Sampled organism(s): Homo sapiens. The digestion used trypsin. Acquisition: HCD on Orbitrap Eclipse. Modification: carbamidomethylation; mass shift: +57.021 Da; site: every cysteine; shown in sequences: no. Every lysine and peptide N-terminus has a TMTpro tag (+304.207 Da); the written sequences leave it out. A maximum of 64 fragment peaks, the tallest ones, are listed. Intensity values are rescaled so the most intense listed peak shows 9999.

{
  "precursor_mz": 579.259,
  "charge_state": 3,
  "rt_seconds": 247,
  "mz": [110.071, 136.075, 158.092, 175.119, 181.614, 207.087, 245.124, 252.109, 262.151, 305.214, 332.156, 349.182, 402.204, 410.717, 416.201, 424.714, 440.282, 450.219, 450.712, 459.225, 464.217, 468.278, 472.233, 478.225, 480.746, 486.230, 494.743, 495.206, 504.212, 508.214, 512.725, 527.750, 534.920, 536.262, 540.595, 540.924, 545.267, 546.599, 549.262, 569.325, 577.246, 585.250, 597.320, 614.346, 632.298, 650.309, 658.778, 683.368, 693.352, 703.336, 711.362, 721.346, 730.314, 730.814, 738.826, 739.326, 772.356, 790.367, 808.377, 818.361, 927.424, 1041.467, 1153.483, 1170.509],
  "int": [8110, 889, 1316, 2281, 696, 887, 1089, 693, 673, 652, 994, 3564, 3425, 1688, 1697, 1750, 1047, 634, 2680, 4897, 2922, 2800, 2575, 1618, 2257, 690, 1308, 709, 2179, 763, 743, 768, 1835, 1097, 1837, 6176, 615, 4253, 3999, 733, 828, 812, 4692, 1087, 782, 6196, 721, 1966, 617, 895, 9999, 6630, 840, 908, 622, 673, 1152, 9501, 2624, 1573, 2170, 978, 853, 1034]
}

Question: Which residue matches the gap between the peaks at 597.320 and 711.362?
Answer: The spacing comes out at 114.042. That corresponds to asparagine (N), residue mass 114.043.

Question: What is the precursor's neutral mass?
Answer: M = (m/z − 1.00728) × 3 = 1734.755 Da.

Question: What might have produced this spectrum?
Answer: YENHS[Phospho]ATAESSR [confident]

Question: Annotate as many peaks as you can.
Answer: y1 at 175.119 | y2 at 262.151 | y3 at 349.182 | y4 at 478.225 | y5 at 549.262 | y6 at 650.309 | y7 at 721.346 | b1 at 468.278 | b2 at 597.320 | b3 at 711.362 | b4^2 at 424.714 | b5^2 at 508.214 | y1-NH3 at 158.092 | y2-NH3 at 245.124 | y3-NH3 at 332.156 | y6-H2O at 632.298 | y7-H2O at 703.336 | y8-H3PO4 at 790.367 | y9-H3PO4 at 927.424 | y9-H3PO4^2 at 464.217 | y10-H3PO4 at 1041.467 | y11-H3PO4 at 1170.509 | b3-H2O at 693.352 | b4-NH3^2 at 416.201 | b5-H3PO4^2 at 459.225 | b6-H3PO4^2 at 494.743 | b7-H3PO4^2 at 545.267 | b7-H2O^2 at 585.250 | a1 at 440.282 | a2 at 569.325 | a3 at 683.368 | prec-H3PO4^3 at 546.599 | internal NH at 252.109 | imm. H at 110.071 | imm. Y at 136.075 | whole tag at 305.214

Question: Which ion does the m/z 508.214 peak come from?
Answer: m/z 508.214 is b5^2: the first 5 residues (YENHS), charge 2+.

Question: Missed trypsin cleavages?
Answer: Missed sites: 0.